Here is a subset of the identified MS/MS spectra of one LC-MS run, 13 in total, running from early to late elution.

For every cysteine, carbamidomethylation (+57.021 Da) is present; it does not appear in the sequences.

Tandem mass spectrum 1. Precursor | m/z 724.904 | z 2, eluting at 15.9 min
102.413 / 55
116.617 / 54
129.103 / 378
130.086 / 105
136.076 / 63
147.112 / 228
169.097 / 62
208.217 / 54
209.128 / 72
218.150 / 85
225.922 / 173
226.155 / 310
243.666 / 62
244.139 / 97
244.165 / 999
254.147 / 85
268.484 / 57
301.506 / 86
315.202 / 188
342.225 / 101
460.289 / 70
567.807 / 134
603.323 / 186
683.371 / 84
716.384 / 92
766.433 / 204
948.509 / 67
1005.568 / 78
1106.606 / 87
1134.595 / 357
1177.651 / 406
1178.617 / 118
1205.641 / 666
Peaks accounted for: 147.112 y_1 | 244.165 y_2 | 315.202 y_3 | 683.371 y_7 | 342.225 b_3 | 766.433 b_7 | 1005.568 b_10 | 1134.595 b_11 | 567.807 b_11++ | 1205.641 b_12 | 603.323 b_12++ | 129.103 y_1-H2O | 130.086 y_1-NH3 | 226.155 y_2-H2O | 1106.606 a_11 | 1177.651 a_12 | 716.384 precursor-NH3++ | 169.097 internal AP
ID: GRKPQQAPAAEAPK
Estimated confidence: strong, 90%
Close rivals: none in contention
Theoretical neutral mass: 1447.7896 Da
From protein: Small ribosomal subunit protein uS3 (rpsC, A0ABY6ID65)
Residues: 246-259
Residues the ladder does not order: G1-K3, P4-A7, P8-A10

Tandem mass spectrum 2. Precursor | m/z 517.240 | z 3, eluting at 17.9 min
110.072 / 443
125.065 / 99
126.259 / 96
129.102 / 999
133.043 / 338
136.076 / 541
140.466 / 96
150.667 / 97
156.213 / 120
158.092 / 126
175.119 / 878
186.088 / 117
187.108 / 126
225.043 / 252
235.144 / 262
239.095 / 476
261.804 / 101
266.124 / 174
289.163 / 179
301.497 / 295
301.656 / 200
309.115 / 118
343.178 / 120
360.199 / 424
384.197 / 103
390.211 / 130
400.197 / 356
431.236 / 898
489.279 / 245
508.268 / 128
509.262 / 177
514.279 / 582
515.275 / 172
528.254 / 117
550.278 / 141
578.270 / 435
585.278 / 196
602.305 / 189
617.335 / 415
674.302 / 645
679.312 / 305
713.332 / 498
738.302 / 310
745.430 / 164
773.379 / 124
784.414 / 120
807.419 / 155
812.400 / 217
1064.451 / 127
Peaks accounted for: 175.119 y_1 | 289.163 y_2 | 360.199 y_3 | 431.236 y_4 | 578.270 y_5 | 738.302 y_6 | 400.197 b_3 | 528.254 b_4 | 585.278 b_5 | 713.332 b_6 | 812.400 b_7 | 158.092 y_1-NH3 | 343.178 y_3-NH3 | 674.302 y_6-CH4SO | 235.144 a_2 | 784.414 a_7 | 186.088 internal QG | 266.124 internal HQ | 110.072 immonium H | 133.043 immonium C(cam) | 136.076 immonium Y
ID: YVHQGQVCM(ox)AANR
Estimated confidence: very strong, 99%
Close rivals: none in contention
Theoretical neutral mass: 1548.6926 Da
From protein: Aldehyde dehydrogenase family protein (OGH68_20345, A0ABY6I9A5)
Residues: 280-292
Residues the ladder does not order: Y1-H3

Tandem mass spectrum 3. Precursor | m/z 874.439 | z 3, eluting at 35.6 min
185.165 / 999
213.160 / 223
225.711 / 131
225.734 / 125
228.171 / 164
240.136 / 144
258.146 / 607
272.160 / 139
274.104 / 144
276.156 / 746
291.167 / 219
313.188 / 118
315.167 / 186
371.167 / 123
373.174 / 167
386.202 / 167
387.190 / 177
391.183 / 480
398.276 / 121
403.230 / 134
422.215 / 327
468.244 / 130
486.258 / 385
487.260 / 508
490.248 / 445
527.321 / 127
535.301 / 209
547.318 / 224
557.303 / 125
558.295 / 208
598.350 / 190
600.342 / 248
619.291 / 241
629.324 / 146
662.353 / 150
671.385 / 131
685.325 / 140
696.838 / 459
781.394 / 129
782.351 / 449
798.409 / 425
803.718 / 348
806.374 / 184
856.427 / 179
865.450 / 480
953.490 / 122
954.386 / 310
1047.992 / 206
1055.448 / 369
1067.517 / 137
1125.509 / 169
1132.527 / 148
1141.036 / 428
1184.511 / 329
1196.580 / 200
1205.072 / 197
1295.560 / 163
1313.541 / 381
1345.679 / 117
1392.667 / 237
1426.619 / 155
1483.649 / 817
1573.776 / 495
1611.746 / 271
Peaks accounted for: 276.156 y_2 | 391.183 y_3 | 490.248 y_4 | 619.291 y_5 | 782.351 y_6 | 954.386 y_8 | 1055.448 y_9 | 1184.511 y_10 | 1313.541 y_11 | 1426.619 y_12 | 1483.649 y_13 | 1611.746 y_14 | 806.374 y_14++ | 1047.992 y_19++ | 1141.036 y_21++ | 1205.072 y_22++ | 803.718 y_22+++ | 213.160 b_2 | 398.276 b_4 | 527.321 b_5 | 598.350 b_6 | 258.146 y_2-H2O | 373.174 y_3-H2O | 1132.527 y_21-NH3++ | 1196.580 y_22-NH3++ | 291.167 b_6-NH3++ | 185.165 a_2 | 228.171 internal VK | 274.104 internal TGD | 315.167 internal KGE | 371.167 internal AGNQ | 386.202 internal KGEA
ID: LVKGEAGNQLKGIEETGDYEVDEK
Estimated confidence: very strong, 99%
Close rivals: none in contention
Theoretical neutral mass: 2620.2868 Da
Residues the ladder does not order: L1-V2, G7-L10, G17-D18, E23-K24

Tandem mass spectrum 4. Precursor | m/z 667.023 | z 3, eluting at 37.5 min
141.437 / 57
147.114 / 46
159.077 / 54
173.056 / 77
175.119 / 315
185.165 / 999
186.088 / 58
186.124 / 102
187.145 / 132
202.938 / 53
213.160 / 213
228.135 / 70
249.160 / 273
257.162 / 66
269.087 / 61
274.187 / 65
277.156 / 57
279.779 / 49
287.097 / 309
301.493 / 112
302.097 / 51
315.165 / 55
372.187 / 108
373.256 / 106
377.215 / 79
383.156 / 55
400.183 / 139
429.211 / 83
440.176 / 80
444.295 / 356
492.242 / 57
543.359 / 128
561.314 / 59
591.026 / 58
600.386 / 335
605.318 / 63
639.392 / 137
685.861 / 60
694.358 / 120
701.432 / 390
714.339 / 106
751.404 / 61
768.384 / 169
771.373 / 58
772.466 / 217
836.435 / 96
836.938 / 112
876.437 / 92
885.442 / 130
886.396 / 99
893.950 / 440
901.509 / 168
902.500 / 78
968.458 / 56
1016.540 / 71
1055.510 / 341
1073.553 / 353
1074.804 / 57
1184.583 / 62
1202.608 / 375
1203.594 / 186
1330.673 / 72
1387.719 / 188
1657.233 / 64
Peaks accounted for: 175.119 y_1 | 274.187 y_2 | 373.256 y_3 | 444.295 y_4 | 543.359 y_5 | 600.386 y_6 | 701.432 y_7 | 772.466 y_8 | 901.509 y_9 | 1016.540 y_10 | 1073.553 y_11 | 1202.608 y_12 | 1330.673 y_13 | 1387.719 y_14 | 694.358 y_14++ | 836.435 y_17++ | 893.950 y_18++ | 213.160 b_2 | 257.162 y_2-NH3 | 1184.583 y_12-H2O | 685.861 y_14-NH3++ | 885.442 y_18-NH3++ | 185.165 a_2 | 159.077 internal TG | 173.056 internal DG | 186.124 internal GK | 228.135 internal NL | 287.097 internal DGN | 302.097 internal EGD | 315.165 internal GKE | 372.187 internal GKEG | 400.183 internal LDGN | 836.938 y_17++ isotope
ID: VLDGNLGKEGDEATGVAVVR
Estimated confidence: very strong, 99%
Close rivals: none in contention
Theoretical neutral mass: 1998.0382 Da
Residues the ladder does not order: V1-L2, G4-L6

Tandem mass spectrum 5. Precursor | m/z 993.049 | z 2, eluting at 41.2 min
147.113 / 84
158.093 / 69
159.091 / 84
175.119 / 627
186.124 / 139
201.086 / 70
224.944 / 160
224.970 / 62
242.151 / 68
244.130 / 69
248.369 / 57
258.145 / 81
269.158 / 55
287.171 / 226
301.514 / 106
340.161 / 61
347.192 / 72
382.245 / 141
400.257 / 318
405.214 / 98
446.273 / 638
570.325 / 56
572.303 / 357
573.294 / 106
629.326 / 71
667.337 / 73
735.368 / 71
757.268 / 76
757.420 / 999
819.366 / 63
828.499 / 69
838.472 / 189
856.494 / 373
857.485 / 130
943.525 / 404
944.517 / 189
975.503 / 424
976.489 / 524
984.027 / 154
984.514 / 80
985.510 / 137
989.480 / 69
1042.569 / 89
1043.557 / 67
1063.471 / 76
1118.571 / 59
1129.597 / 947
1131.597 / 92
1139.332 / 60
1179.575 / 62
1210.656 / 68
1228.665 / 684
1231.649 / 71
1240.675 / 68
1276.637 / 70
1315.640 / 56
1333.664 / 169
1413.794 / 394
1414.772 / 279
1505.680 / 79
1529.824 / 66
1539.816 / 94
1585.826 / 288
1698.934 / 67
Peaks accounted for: 175.119 y_1 | 446.273 y_4 | 943.525 y_9 | 1413.794 y_13 | 1585.826 y_15 | 1698.934 y_16 | 287.171 b_3 | 400.257 b_4 | 572.303 b_6 | 629.326 b_7 | 757.420 b_8 | 856.494 b_9 | 1042.569 b_10 | 1129.597 b_11 | 1228.665 b_12 | 1539.816 b_15 | 158.093 y_1-NH3 | 269.158 b_3-H2O | 382.245 b_4-H2O | 838.472 b_9-H2O | 1210.656 b_12-H2O | 828.499 a_9 | 984.027 precursor-H2O++ | 186.124 internal GK | 159.091 immonium W
ID: TGKIGDGKVWSVPVDTAVR
Estimated confidence: very strong, 99%
Close rivals: none in contention
Theoretical neutral mass: 1984.0742 Da
From protein: Nitrogen regulatory protein P-II (OGH68_26505, A0ABY6ICD7)
Residues: 83-101
Residues the ladder does not order: T1-K3, G5-D6, P13-D15, T16-V18

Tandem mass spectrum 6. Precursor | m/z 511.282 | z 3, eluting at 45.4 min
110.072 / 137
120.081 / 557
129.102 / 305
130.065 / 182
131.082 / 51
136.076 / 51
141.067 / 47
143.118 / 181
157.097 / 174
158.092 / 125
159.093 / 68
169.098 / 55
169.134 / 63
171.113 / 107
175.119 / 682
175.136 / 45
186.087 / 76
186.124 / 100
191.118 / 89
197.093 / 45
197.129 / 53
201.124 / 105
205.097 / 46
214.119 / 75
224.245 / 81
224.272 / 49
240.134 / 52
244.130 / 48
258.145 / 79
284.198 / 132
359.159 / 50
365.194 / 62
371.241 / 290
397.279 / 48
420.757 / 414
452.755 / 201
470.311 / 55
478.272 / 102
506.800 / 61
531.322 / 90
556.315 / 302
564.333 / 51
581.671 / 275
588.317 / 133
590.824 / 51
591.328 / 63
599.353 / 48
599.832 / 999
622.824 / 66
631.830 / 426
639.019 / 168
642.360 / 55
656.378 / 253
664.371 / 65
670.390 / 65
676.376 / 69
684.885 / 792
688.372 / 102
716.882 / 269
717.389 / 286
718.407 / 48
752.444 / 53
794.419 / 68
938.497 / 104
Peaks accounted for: 175.119 y_1 | 452.755 y_7++ | 588.317 y_10++ | 631.830 y_11++ | 688.372 y_12++ | 716.882 y_13++ | 157.097 b_2 | 158.092 y_1-NH3 | 420.757 y_7-CH4SO++ | 556.315 y_10-CH4SO++ | 599.832 y_11-CH4SO++ | 622.824 y_11-H2O++ | 684.885 y_13-CH4SO++ | 129.102 a_2 | 240.134 internal GIS-H2O | 244.130 internal SGV | 258.145 internal GIS | 359.159 internal SGVD | 717.389 y_13++ isotope
ID: VGISGVDAM(ox)ELLRR
Estimated confidence: strong, 90%
Close rivals: none in contention
Theoretical neutral mass: 1530.8188 Da
From protein: Inosine-5'-monophosphate dehydrogenase (guaB, A0ABY6IA49)
Residues: 170-183
Residues the ladder does not order: G5-D7, A8-R13

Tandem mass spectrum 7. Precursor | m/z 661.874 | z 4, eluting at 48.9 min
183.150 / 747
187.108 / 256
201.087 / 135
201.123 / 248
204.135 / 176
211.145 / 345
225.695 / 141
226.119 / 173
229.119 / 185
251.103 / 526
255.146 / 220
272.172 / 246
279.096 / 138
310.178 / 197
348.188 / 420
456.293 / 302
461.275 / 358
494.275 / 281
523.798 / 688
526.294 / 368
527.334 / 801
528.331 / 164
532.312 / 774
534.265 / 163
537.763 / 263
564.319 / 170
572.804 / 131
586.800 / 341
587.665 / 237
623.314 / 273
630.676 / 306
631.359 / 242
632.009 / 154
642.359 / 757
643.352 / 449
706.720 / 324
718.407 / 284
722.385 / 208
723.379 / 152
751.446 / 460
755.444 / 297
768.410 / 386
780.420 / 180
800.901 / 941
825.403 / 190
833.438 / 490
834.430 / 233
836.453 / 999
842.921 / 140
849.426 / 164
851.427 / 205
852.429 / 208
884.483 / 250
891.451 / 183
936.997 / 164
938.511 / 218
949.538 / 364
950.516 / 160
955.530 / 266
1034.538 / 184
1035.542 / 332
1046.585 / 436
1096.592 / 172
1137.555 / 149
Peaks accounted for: 272.172 y_2 | 456.293 y_4 | 527.334 y_5 | 642.359 y_6 | 755.444 y_7 | 884.483 y_8 | 955.530 y_9 | 632.009 y_17+++ | 751.446 b_7 | 526.294 b_14+++ | 587.665 b_16+++ | 630.676 b_17+++ | 706.720 b_19+++ | 255.146 y_2-NH3 | 938.511 y_9-NH3 | 780.420 b_14-NH3++ | 836.453 b_15-H2O++ | 936.997 b_17-NH3++
ID: AVRLPVDRRPTGEEIAELDAALPR
Estimated confidence: strong, 90%
Close rivals: none in contention
Theoretical neutral mass: 2643.4456 Da
Residues the ladder does not order: A1-D7, R8-E14, A21-L22, P23-R24

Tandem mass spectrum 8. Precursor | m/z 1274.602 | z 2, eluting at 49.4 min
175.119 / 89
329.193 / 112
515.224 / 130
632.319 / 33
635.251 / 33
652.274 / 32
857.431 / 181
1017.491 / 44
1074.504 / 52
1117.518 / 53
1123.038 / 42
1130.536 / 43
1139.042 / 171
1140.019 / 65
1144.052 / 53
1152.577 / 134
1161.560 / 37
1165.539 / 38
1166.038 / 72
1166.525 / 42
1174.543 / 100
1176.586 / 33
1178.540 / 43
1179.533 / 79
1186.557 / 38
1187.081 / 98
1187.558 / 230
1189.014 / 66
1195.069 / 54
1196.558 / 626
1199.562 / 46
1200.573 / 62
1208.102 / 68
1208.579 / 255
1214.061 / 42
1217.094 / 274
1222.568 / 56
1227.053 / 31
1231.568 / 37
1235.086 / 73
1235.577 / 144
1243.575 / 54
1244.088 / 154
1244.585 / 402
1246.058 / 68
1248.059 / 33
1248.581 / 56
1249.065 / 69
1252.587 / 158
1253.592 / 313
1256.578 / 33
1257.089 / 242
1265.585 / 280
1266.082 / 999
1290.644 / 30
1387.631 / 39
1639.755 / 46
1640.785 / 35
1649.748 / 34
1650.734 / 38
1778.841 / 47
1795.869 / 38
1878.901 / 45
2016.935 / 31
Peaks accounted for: 175.119 y_1 | 632.319 y_4 | 857.431 y_6 | 1176.586 y_8 | 1290.644 y_9 | 1795.869 y_13 | 1017.491 y_15++ | 1152.577 y_18++ | 1217.094 y_19++ | 515.224 b_5 | 652.274 b_6 | 1187.558 b_19++ | 1387.631 y_10-NH3 | 1778.841 y_13-NH3 | 1878.901 y_14-H2O | 2016.935 y_15-NH3 | 1144.052 y_18-NH3++ | 1208.102 y_19-H2O++ | 1208.579 y_19-NH3++ | 635.251 b_6-NH3 | 1178.540 b_19-H2O++ | 1265.585 precursor-H2O++ | 1266.082 precursor-NH3++
ID: DEGGRHTPFFNNYRPQFYFR
Estimated confidence: very strong, 99%
Close rivals: none in contention
Theoretical neutral mass: 2547.1832 Da
From protein: Elongation factor Tu (tuf, A0ABY6ICY7)
Residues: 318-337
Residues the ladder does not order: G3-R5, P8-N11, Y13-R14, P15-Q16, F17-F19

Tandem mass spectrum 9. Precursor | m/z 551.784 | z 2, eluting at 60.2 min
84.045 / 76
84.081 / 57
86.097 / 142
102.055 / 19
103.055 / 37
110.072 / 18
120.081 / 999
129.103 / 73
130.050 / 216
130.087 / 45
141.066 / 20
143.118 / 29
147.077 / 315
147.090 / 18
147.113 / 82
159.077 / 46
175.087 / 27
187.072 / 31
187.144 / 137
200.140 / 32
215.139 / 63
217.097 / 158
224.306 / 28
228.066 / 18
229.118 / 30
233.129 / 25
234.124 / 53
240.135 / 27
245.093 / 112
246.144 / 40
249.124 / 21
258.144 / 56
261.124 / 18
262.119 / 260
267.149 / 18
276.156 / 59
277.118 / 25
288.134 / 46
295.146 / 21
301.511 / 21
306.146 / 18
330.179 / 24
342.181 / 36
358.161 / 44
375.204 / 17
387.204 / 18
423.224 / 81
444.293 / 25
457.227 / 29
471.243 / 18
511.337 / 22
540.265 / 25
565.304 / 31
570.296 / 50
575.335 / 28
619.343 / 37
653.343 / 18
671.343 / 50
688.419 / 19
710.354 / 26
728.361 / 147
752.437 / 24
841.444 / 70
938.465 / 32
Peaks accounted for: 147.113 y_1 | 276.156 y_2 | 423.224 y_3 | 570.296 y_4 | 671.343 y_5 | 728.361 y_6 | 841.444 y_7 | 262.119 b_2 | 375.204 b_3 | 129.103 y_1-H2O | 130.087 y_1-NH3 | 258.144 y_2-H2O | 710.354 y_6-H2O | 938.465 y_8-NH3 | 245.093 b_2-NH3 | 234.124 a_2 | 141.066 internal GT-H2O | 159.077 internal GT | 249.124 internal TF | 267.149 internal FF-CO | 277.118 internal FE | 288.134 internal GTF-H2O | 295.146 internal FF | 306.146 internal GTF | 84.045 immonium E-H2O | 84.081 immonium K-NH3 | 86.097 immonium L/I | 102.055 immonium E | 120.081 immonium F
ID: FNLGTFFEK
Estimated confidence: very strong, 99%
Close rivals: none in contention
Theoretical neutral mass: 1101.5495 Da
From protein: Dihydrolipoyl dehydrogenase (lpdA, A0ABY6I409)
Residues: 230-238
Residues the ladder does not order: F1-N2

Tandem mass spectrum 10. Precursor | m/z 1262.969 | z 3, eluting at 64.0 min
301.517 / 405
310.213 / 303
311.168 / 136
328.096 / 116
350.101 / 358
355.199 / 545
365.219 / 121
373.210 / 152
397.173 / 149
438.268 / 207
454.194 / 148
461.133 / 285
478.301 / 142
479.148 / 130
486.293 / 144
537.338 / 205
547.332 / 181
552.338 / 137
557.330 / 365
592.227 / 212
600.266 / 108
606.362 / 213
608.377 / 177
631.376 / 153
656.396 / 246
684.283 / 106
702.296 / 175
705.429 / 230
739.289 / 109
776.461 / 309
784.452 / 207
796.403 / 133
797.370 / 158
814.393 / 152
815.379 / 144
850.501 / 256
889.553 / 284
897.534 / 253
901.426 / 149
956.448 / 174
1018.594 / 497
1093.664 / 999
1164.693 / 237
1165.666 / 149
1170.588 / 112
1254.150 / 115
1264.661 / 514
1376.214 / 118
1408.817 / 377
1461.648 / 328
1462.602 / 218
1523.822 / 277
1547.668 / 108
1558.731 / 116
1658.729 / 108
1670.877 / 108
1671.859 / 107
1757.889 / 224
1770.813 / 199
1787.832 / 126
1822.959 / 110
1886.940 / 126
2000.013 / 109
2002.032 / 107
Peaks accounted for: 373.210 y_3 | 486.293 y_4 | 557.330 y_5 | 656.396 y_6 | 784.452 y_7 | 897.534 y_8 | 1093.664 y_10 | 547.332 y_10++ | 1164.693 y_11 | 631.376 y_12++ | 1408.817 y_13 | 1523.822 y_14 | 1670.877 y_15 | 1757.889 y_16 | 1886.940 y_17 | 2000.013 y_18 | 1787.832 b_16 | 355.199 y_3-H2O | 1822.959 y_17-CH4SO | 600.266 b_6-H2O | 702.296 b_7-NH3 | 814.393 b_8-H2O | 815.379 b_8-NH3 | 1770.813 b_16-NH3 | 310.213 internal PVI | 311.168 internal NPV | 350.101 internal SM(ox)D | 365.219 internal PAPV | 438.268 internal PVIQ | 478.301 internal PAPVI | 537.338 internal PVIQV | 552.338 internal PVILE | 606.362 internal PAPVIQ | 608.377 internal PVIQVA
ID: QTTTGETLCDEKNPVILESM(ox)DFPAPVIQVAIEPK
Estimated confidence: strong, 90%
Close rivals: none in contention
Theoretical neutral mass: 3785.8743 Da
From protein: Elongation factor G (fusA, A0ABY6IAE1)
Residues: 395-428
Residues the ladder does not order: Q1-I16, P25-V26, E32-K34

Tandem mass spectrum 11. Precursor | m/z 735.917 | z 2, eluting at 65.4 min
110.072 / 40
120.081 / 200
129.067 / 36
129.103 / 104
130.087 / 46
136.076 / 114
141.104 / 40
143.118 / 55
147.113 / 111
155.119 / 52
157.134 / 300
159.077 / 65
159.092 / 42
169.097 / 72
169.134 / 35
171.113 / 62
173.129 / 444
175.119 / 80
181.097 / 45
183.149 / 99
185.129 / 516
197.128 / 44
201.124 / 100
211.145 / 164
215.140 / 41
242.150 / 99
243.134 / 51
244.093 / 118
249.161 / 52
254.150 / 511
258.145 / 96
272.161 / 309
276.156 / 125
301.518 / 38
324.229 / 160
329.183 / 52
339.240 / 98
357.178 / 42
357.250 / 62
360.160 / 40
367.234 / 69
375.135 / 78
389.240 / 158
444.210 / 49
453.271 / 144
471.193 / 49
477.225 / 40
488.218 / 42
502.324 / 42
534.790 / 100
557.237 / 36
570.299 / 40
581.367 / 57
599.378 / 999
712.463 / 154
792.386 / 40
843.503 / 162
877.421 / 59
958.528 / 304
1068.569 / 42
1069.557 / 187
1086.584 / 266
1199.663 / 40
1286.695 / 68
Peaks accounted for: 147.113 y_1 | 276.156 y_2 | 389.240 y_3 | 502.324 y_4 | 599.378 y_5 | 712.463 y_6 | 843.503 y_7 | 958.528 y_8 | 1086.584 y_9 | 1199.663 y_10 | 1286.695 y_11 | 185.129 b_2 | 272.161 b_3 | 129.103 y_1-H2O | 130.087 y_1-NH3 | 258.145 y_2-H2O | 581.367 y_5-H2O | 1068.569 y_9-H2O | 1069.557 y_9-NH3 | 534.790 y_9-H2O++ | 254.150 b_3-H2O | 367.234 b_4-H2O | 157.134 a_2 | 159.077 internal AS | 173.129 internal SI-CO | 183.149 internal LP-CO | 201.124 internal SI | 211.145 internal LP | 215.140 internal LE-CO | 242.150 internal IQ | 243.134 internal LE | 244.093 internal QD | 324.229 internal LPL | 329.183 internal SIQ | 357.178 internal IQD | 360.160 internal DML | 375.135 internal QDM | 444.210 internal SIQD | 453.271 internal PLLE | 488.218 internal IQDM
ID: IASIQDMLPLLEK
Estimated confidence: very strong, 99%
Close rivals: none in contention
Theoretical neutral mass: 1469.8164 Da
From protein: Chaperonin GroEL (groL, A0ABY6IDB0)
Residues: 225-237
Residues the ladder does not order: I1-A2

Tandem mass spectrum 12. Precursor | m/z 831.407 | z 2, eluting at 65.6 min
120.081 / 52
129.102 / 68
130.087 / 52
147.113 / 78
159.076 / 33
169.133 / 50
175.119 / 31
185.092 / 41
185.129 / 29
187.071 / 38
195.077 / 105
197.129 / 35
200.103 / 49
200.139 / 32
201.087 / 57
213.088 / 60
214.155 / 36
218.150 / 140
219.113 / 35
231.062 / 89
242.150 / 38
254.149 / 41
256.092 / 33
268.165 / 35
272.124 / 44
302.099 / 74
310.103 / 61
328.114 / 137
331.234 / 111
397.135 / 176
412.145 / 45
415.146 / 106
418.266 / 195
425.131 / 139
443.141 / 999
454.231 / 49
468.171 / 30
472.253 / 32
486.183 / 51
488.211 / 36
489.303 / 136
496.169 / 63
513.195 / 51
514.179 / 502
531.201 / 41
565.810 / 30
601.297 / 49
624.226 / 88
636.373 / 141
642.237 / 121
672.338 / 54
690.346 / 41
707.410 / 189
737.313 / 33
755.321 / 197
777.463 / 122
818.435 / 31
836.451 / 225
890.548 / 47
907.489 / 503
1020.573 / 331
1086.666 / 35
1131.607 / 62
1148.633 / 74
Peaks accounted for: 147.113 y_1 | 218.150 y_2 | 331.234 y_3 | 418.266 y_4 | 489.303 y_5 | 636.373 y_6 | 707.410 y_7 | 836.451 y_8 | 907.489 y_9 | 1020.573 y_10 | 1148.633 y_11 | 213.088 b_2 | 328.114 b_3 | 443.141 b_4 | 514.179 b_5 | 642.237 b_6 | 755.321 b_7 | 129.102 y_1-H2O | 130.087 y_1-NH3 | 200.139 y_2-H2O | 818.435 y_8-H2O | 1131.607 y_11-NH3 | 565.810 y_11-H2O++ | 195.077 b_2-H2O | 310.103 b_3-H2O | 425.131 b_4-H2O | 496.169 b_5-H2O | 624.226 b_6-H2O | 737.313 b_7-H2O | 185.092 a_2 | 415.146 a_4 | 486.183 a_5 | 159.076 internal AS | 185.129 internal LA | 187.071 internal DA | 200.103 internal AQ | 201.087 internal AE | 214.155 internal QL-CO | 219.113 internal AF | 231.062 internal DD | 242.150 internal QL | 272.124 internal AEA | 302.099 internal DDA | 120.081 immonium F
ID: (pyro)-QTDDAQLAEAFASLAK
Estimated confidence: very strong, 99%
Close rivals: none in contention
Theoretical neutral mass: 1660.7944 Da
Residues the ladder does not order: Q1-T2

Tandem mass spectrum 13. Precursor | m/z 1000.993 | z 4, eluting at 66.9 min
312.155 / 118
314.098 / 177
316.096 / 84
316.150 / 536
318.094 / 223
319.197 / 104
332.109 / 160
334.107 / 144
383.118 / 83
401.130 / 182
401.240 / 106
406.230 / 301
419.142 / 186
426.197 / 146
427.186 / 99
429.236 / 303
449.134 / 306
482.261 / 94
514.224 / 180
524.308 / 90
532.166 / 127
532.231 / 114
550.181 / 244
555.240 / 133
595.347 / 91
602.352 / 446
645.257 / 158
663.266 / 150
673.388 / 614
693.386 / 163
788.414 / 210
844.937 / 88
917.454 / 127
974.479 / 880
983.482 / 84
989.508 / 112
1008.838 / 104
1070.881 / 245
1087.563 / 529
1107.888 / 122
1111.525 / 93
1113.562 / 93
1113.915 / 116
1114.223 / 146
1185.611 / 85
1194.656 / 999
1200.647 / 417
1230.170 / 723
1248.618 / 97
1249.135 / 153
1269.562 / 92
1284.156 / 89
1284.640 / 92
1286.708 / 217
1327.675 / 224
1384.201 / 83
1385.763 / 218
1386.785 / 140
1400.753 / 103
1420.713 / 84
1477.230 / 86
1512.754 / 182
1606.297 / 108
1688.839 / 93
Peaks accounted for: 319.197 y_3 | 406.230 y_4 | 602.352 y_6 | 673.388 y_7 | 788.414 y_8 | 917.454 y_9 | 974.479 y_10 | 1087.563 y_11 | 1200.647 y_12 | 1385.763 y_14 | 693.386 y_14++ | 844.937 y_17++ | 1284.156 y_24++ | 1327.675 y_25++ | 1384.201 y_26++ | 1477.230 y_28++ | 1512.754 y_29++ | 1008.838 y_29+++ | 1070.881 y_31+++ | 1113.562 y_32+++ | 334.107 b_3 | 449.134 b_4 | 550.181 b_5 | 663.266 b_6 | 316.096 b_3-H2O | 532.166 b_5-H2O | 645.257 b_6-H2O | 314.098 internal DDT-H2O | 318.094 internal SDD | 332.109 internal DDT | 419.142 internal SDDT
ID: MSDDTLQSVADAISAFKQQFETSDGKLLGEDAPVSTAK
Estimated confidence: very strong, 99%
Close rivals: none in contention
Theoretical neutral mass: 3999.9259 Da
Residues the ladder does not order: M1-D3, S8-V9, D11-A12, A15-E21, T22-D24, G25-K26, P33-V34, T36-K38

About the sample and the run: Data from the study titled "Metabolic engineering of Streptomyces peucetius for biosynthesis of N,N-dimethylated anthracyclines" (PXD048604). The sample material stems from Streptomyces peucetius subsp. caesius. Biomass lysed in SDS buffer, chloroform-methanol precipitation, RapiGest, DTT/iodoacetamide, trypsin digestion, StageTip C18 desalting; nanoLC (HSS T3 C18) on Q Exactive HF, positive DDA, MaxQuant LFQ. The peptides result from digestion with trypsin. Which instrument and fragmentation? Q Exactive HF and HCD.